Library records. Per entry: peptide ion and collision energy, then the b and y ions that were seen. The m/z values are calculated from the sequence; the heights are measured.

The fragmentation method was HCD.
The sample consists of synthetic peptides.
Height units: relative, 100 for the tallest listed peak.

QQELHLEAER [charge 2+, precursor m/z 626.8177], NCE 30
175.119 44 y1
257.124 19 b2
304.162 6 y2
375.199 38 y3
377.696 50 y6^2+
386.167 12 b3
434.238 19 y7^2+
498.759 12 y8^2+
504.241 56 y4
562.788 6 y9^2+
617.325 100 y5
754.384 100 y6
867.468 44 y7
996.511 62 y8

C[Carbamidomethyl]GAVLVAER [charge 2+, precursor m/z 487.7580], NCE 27
175.119 8 y1
218.059 30 b2
289.096 89 b3
304.162 3 y2
375.199 24 y3
388.165 22 b4
474.267 41 y4
501.249 9 b5
587.351 100 y5
600.317 3 b6
686.420 55 y6
757.457 32 y7
814.478 18 y8

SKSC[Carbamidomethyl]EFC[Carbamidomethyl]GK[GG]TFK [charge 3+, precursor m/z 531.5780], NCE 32
147.113 27 y1
216.134 23 b2
294.181 20 y2
296.623 5 b5^2+
303.166 6 b3
319.187 8 y4^2+
370.158 5 b6^2+
395.229 31 y3
427.713 9 y6^2+
463.197 12 b4
501.247 7 y7^2+
592.240 53 b5
637.367 36 y4
645.784 5 y9^2+
689.300 5 y10^2+
694.388 100 y5
739.308 21 b6
854.419 65 y6
1001.487 17 y7
1130.530 7 y8

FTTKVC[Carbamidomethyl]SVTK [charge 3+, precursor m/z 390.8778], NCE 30
147.113 31 y1
248.160 35 y2
249.123 8 b2
347.229 7 y3
411.231 35 y7^2+
434.261 16 y4
461.755 31 y8^2+
512.279 29 y9^2+
594.292 53 y5
693.360 100 y6
821.455 30 y7
922.503 3 y8

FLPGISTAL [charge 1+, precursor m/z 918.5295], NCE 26
261.160 2 b2
391.219 1 y4
415.234 6 b4
528.318 11 b5
615.350 3 b6
658.377 100 y7
716.398 3 b7
771.461 1 y8
787.435 8 b8

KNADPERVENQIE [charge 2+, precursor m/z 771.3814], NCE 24
148.060 2 y1
243.145 5 b2
261.145 6 y2
314.182 3 b3
389.203 2 y3
429.209 76 b4
503.246 4 y4
577.283 6 b10^2+
632.289 3 y5
641.313 60 b11^2+
655.305 2 b6
697.855 100 b12^2+
707.334 3 y12^2+
811.406 2 b7
887.458 2 y7
910.474 3 b8
1039.517 7 b9
1113.553 49 y9
1153.560 4 b10
1228.580 4 y10
1281.618 3 b11
1299.618 5 y11
1413.661 4 y12

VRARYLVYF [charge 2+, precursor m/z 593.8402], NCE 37
166.086 58 y1
242.161 44 b4^2+
256.177 13 b2
323.693 27 b5^2+
329.150 100 y2
380.235 60 b6^2+
429.769 58 b7^2+
483.315 7 b4
511.301 42 b8^2+
544.306 16 y8^2+
646.378 4 b5
759.462 18 b6
858.531 18 b7
860.466 7 y6
931.504 51 y7
1021.594 2 b8

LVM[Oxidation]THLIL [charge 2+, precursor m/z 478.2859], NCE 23
132.102 26 y1
213.160 45 b2
245.186 18 y2
356.197 59 b6^2+
360.195 8 b3
412.739 42 b7^2+
421.744 10 y7^2+
495.329 4 y4
596.377 14 y5
598.302 21 b5
711.386 87 b6
743.412 100 y6
824.470 43 b7
842.480 22 y7

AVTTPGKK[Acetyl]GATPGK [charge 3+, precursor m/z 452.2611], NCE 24
171.113 21 b2
272.160 3 b3
301.187 7 y3
402.235 1 y4
443.261 2 y9^2+
491.788 100 y10^2+
530.293 3 y6
542.311 18 y11^2+
592.835 74 y12^2+
642.370 2 y13^2+
700.399 2 y7
885.515 1 y9
982.568 6 y10

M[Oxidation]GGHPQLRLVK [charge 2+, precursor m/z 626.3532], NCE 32
147.113 16 y1
205.064 7 b2
246.181 3 y2
262.086 4 b3
359.265 2 y3
399.145 35 b4
427.285 5 y7^2+
447.224 11 b8^2+
495.814 8 y8^2+
496.197 1 b5
503.766 20 b9^2+
515.366 5 y4
524.325 4 y9^2+
552.835 6 y10^2+
553.300 19 b10^2+
624.256 2 b6
628.450 4 y5
756.509 4 y6
853.562 100 y7
990.621 3 y8
1006.525 3 b9

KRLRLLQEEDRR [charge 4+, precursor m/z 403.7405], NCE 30
166.114 72 y2^2+
175.119 17 y1
223.627 100 y3^2+
277.698 6 b4^2+
288.148 22 y4^2+
416.699 11 y6^2+
443.253 11 y10^3+
454.811 6 b7^2+
473.241 11 y7^2+
479.948 11 b11^3+
519.333 28 b8^2+
529.783 11 y8^2+
583.854 50 b9^2+
641.367 33 b10^2+